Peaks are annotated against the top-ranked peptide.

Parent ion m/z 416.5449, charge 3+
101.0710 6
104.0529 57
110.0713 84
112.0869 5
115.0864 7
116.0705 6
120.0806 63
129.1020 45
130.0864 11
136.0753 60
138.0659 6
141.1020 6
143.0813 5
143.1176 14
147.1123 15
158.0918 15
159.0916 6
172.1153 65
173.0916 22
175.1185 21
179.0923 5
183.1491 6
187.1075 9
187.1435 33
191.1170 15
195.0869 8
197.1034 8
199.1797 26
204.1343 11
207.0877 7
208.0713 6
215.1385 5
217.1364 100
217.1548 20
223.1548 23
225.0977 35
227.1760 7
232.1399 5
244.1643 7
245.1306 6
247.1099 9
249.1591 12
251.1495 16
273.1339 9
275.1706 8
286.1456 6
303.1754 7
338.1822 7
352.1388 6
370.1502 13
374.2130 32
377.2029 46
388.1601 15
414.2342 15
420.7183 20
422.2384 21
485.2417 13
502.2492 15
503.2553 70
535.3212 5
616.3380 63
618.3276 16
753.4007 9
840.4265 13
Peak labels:
  175.1185 y1 +R
  232.1399 y2 +G
  303.1754 y3 +A
  374.2130 y4 +A
  503.2553 y5 +E
  616.3380 y6 +I
  753.4007 y7 +H
  377.2029 y7++
  840.4265 y8 +S
  420.7183 y8++
  502.2492 y9++ +Y
  245.1306 b2 +MI
  158.0918 y1-NH3
  485.2417 y5-H2O
  217.1364 a2
  115.0864 int(AA-CO)
  143.0813 int(AA)
  197.1034 int(SH-CO)
  207.0877 int(SH-H2O)
  223.1548 int(HI-CO)
  225.0977 int(SH)
  251.1495 int(HI)
  338.1822 int(SHI)
  370.1502 int(YSH-H2O)
  388.1601 int(YSH)
  104.0529 M immonium
  110.0713 H immonium
  112.0869 R-NH3 immonium
  136.0753 Y immonium
Interpretation: MIYSHIEAAGR
ID confidence: firm, 99%
Other contenders: none in contention
Modified residues: none; Elemental formula: C54H86N16O16S; Mass error: +0.0 ppm; Intensity explained: 59%; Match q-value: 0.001; Residues whose order the peaks leave open: M1-I2

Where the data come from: Sample origin: Saccharomycopsis capsularis. Recorded for this sample: strain: NRRL Y-17639; genotype: tRNA-Leu(CAG) deletion; material: cells; treatment: sporulation condition; medium: YM agar; time: 24 days at 25 °C. Proteolysis: trypsin. Acquired on Q Exactive with HCD.